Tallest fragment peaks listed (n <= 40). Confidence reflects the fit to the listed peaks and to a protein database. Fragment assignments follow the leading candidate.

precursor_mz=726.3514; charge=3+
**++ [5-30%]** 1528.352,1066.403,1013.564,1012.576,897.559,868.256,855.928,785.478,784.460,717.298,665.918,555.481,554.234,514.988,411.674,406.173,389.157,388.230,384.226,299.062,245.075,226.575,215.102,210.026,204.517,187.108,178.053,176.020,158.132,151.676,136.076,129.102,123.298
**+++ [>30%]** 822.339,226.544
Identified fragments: 1012.576 = y8 | 822.339 = b6 | 411.674 = b6(2+) | 1066.403 = b8 | 129.102 = y1-H2O | 136.076 = Y immonium
First choice: NHM[Oxidation]YM[Oxidation]IDEVVKLYNTFK
Confidence in the match: about even

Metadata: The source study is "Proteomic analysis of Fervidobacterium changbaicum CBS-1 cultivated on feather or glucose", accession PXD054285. The origin of the sample is Fervidobacterium changbaicum. Proteins were proteolysed with trypsin. What were the spectra measured on? Orbitrap Exploris 480.